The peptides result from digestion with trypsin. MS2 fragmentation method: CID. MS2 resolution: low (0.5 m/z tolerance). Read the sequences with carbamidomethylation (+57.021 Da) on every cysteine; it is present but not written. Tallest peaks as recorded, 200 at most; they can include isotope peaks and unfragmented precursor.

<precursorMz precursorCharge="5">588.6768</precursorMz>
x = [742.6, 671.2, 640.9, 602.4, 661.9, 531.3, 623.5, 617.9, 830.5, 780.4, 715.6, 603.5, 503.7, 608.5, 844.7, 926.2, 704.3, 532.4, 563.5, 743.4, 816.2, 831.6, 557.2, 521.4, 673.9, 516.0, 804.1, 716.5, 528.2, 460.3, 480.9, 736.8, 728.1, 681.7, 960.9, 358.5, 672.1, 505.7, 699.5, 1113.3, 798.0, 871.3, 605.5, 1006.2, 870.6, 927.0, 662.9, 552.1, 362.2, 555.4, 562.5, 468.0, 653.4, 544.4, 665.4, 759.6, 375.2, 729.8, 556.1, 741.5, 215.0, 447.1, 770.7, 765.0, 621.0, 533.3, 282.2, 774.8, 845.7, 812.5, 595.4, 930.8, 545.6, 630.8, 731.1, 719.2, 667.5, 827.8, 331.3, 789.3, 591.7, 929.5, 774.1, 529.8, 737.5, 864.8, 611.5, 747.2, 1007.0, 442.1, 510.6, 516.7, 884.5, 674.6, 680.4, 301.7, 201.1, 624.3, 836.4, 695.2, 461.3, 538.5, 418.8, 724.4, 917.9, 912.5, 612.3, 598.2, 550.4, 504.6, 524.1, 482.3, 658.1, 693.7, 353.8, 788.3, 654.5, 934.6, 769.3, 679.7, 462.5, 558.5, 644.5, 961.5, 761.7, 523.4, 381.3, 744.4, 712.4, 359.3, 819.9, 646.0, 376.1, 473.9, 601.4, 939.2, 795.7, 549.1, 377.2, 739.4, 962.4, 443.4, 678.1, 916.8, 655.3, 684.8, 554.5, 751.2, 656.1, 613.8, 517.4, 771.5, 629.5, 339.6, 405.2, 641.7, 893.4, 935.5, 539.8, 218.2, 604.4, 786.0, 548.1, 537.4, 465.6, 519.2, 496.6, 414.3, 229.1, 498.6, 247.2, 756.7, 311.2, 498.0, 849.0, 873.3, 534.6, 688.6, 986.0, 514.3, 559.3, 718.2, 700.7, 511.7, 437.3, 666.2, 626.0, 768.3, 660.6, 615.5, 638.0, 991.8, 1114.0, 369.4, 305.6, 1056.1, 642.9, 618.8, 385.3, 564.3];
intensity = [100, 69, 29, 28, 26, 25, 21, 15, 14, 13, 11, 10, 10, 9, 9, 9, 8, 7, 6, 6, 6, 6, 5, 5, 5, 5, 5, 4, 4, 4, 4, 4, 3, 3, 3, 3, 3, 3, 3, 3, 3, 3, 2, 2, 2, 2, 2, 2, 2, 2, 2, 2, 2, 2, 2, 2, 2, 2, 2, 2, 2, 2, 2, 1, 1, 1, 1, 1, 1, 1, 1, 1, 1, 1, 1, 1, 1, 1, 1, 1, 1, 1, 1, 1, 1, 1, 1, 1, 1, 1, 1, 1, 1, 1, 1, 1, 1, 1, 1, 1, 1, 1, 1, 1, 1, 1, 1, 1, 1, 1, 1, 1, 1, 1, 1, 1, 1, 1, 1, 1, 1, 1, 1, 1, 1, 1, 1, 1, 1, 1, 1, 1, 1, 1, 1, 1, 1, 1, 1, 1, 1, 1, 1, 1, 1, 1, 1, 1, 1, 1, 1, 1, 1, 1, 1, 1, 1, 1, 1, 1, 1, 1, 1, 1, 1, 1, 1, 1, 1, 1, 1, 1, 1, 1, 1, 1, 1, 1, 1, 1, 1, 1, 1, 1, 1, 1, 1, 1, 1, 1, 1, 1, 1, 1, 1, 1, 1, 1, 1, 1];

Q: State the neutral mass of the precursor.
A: First m/z − 1.00728, then × 5: 2938.348 Da.

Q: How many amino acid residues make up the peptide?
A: 25 amino acid residues.

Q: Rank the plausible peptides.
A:
- KNHEMLEGNERYEGYCVDLAAEIAK (prob. 99%)

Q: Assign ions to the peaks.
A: 460.3 [y4], 531.3 [y5], 602.4 [y6], 715.6 [y7], 830.5 [y8], 816.2 [b13^2], 844.7 [b14^2], 926.2 [b15^2], 617.9 [b15^3], 1006.2 [b16^2], 671.2 [b16^3], 780.4 [b19^3], 661.9 [y17-18^3], 362.2 [b3-18], 742.6 [b18^3 or b12-18^2], 461.3 [y4+i], 532.4 [y5+i], 603.5 [y6+i], 716.5 [y7+i], 831.6 [y8+i]

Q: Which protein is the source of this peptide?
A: Glutamate receptor 2 (Gria2, P23819, Mus musculus), residues 431 to 455 (other genes whose proteins hold it: 1).

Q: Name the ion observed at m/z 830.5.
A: You are looking at y8 at m/z 830.5, which corresponds to the last 8 residues (DLAAEIAK), charge 1+.

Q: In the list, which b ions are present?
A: b13, b14, b15, b16 and b19.